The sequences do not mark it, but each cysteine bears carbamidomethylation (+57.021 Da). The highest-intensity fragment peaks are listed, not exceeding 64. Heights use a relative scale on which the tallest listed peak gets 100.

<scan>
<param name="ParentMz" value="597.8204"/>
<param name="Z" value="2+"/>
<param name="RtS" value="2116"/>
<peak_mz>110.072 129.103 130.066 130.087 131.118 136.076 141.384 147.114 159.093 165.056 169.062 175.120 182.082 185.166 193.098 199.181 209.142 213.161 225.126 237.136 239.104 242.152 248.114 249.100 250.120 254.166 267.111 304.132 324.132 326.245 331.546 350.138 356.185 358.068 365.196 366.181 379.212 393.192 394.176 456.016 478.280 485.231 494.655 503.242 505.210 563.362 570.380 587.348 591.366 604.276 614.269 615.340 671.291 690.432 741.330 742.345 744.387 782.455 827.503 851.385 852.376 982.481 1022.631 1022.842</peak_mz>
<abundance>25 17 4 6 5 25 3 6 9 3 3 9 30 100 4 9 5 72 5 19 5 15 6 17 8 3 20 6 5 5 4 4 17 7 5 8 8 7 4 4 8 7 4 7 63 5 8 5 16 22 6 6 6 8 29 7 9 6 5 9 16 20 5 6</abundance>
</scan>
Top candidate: VLLQHVHEGY, 0.99
Molecular formula: C55H83N15O15
Monoisotopic mass: 1193.6193 Da
Cleavages seen: 8 of 9
Organism: Homo sapiens
Annotated peaks: 185.166: a2 | 213.161: b2 | 505.210: y4 | 182.082: y1 | 741.330: y6 | 136.076: imm. Y | 110.072: imm. H | 604.276: y5 | 267.111: HE internal | 982.481: y8 | 237.136: HV internal | 249.100: HE-H2O internal | 852.376: y7-NH3 | 591.366: b5 | 242.152: LQ internal | 851.385: y7-H2O | 366.181: VHE internal | 478.280: LQHV internal | 379.212: LQH internal | 690.432: b6 | 503.242: HVHE internal | 324.132: HEG internal | 239.104: y2 | 326.245: b3 | 827.503: b7 | 209.142: HV-CO internal | 365.196: QHV internal | 350.138: y3-H2O

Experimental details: The sample originates from Homo sapiens. Precursor fragmentation: HCD.